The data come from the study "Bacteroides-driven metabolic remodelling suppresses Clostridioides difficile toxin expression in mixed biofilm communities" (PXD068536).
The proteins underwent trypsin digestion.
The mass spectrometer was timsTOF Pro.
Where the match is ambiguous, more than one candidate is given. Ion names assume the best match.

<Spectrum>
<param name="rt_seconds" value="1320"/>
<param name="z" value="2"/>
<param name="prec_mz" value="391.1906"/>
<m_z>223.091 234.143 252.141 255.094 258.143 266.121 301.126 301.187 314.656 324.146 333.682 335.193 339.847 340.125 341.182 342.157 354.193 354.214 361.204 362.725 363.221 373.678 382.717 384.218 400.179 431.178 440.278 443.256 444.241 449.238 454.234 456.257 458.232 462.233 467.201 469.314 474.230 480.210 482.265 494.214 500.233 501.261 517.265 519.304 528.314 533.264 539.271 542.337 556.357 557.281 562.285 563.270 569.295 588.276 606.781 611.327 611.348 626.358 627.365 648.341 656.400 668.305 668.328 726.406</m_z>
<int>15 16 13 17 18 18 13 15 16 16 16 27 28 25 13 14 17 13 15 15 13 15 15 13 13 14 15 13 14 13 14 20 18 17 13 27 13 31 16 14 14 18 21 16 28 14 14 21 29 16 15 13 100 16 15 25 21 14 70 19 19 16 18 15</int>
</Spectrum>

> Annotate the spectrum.
ion	m/z
y2	234.14
y3	335.19
y4	482.27
y5	569.30
y6^2+	333.68
y6-18	648.34

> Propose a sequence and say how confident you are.
DPSFTSK
ID confidence: 0.98

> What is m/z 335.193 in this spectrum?
It is y3 at m/z 335.193: the last 3 residues (TSK), charge 1+.

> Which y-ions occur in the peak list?
y2, y3, y4, y5 and y6.

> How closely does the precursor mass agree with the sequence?
A theoretical m/z of 391.1900 puts the error at +1.6 ppm.